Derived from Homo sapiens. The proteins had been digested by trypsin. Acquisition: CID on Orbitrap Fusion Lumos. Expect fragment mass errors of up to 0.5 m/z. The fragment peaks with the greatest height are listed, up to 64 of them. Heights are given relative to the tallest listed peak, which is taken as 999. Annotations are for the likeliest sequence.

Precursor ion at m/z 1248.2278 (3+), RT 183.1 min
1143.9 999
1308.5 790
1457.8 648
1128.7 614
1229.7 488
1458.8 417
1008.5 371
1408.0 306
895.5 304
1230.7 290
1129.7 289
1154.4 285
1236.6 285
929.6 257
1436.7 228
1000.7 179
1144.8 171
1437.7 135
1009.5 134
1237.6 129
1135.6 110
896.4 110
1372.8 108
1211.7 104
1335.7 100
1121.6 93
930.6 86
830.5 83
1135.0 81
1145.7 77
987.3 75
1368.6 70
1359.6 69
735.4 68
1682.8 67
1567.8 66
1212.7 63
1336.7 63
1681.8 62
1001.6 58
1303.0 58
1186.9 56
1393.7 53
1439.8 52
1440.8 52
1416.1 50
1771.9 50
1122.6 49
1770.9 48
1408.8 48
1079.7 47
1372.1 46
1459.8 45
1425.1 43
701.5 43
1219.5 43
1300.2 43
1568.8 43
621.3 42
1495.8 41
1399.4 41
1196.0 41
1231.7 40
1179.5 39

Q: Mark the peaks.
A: 621.3: y5 | 735.4: y6 | 895.5: y7 | 1008.5: y8 | 1121.6: y9 | 1236.6: y10 | 1335.7: y11 | 1436.7: y12 | 1567.8: y13 | 1681.8: y14 | 987.3: y16^2+ | 1143.9: y19^2+ | 1308.5: y22^2+ | 1372.1: y23^2+ | 1408.0: y24^2+ | 701.5: b4 | 830.5: b5 | 929.6: b6 | 1000.7: b7 | 1128.7: b8 | 1229.7: b9 | 1457.8: b11 | 1770.9: b14 | 1154.4: b18^2+ | 1219.5: y10-17 | 1211.7: b9-18 | 1439.8: b11-18 | 1079.7: b17-18^2+ | 1495.8: b24-18^2+ | 896.4: y7 isotope | 930.6: b6 isotope | 1001.6: b7 isotope | 1009.5: y8 isotope | 1122.6: y9 isotope | 1129.7: b8 isotope | 1230.7: b9 isotope | 1237.6: y10 isotope | 1336.7: y11 isotope | 1437.7: y12 isotope | 1458.8: b11 isotope | 1568.8: y13 isotope | 1682.8: y14 isotope | 1771.9: b14 isotope

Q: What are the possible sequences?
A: (tmt)-QLDDEVAQTPMPSEYQNMTVDILC(cam)NDC(cam)NGR - secure

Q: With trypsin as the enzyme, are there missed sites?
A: It has none.

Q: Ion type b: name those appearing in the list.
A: b4, b5, b6, b7, b8, b9, b11, b14 and b18.

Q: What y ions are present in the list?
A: y5, y6, y7, y8, y9, y10, y11, y12, y13, y14, y16, y19, y22, y23 and y24.

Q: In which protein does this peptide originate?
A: RING finger and CHY zinc finger domain-containing protein 1 (RCHY1, Q96PM5), residues 199 to 228.